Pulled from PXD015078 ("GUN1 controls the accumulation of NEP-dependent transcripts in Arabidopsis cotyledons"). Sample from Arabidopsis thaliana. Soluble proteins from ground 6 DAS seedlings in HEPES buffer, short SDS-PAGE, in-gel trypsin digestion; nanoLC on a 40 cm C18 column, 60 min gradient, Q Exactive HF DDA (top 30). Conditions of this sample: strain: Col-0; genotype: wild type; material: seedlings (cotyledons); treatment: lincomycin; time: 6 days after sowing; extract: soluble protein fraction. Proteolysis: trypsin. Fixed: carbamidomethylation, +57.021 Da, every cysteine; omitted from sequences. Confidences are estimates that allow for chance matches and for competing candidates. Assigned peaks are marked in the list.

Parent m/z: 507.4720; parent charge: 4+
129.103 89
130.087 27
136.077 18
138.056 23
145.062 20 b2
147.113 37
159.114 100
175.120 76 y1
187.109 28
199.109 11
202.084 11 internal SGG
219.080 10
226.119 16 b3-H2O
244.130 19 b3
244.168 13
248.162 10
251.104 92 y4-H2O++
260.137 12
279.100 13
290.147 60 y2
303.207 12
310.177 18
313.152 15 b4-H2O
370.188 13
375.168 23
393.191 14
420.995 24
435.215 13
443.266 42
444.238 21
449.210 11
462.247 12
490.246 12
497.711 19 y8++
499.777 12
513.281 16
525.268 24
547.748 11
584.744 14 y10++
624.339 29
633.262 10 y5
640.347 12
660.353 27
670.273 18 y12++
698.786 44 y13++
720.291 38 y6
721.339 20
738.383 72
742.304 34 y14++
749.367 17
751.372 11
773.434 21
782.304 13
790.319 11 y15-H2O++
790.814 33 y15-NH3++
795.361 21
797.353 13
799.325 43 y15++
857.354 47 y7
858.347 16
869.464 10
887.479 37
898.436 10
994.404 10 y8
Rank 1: SGVSVNSGGNSSHHSNNDDR (confidence 99%)
Chemical formula: C76H119N31O35
Theoretical neutral mass: 2025.8485 Da
Mass error: +5.1 ppm
Bond coverage: 13 of 19
Order not shown by the fragments: S1-G2, S4-V5, G9-N10, N16-D18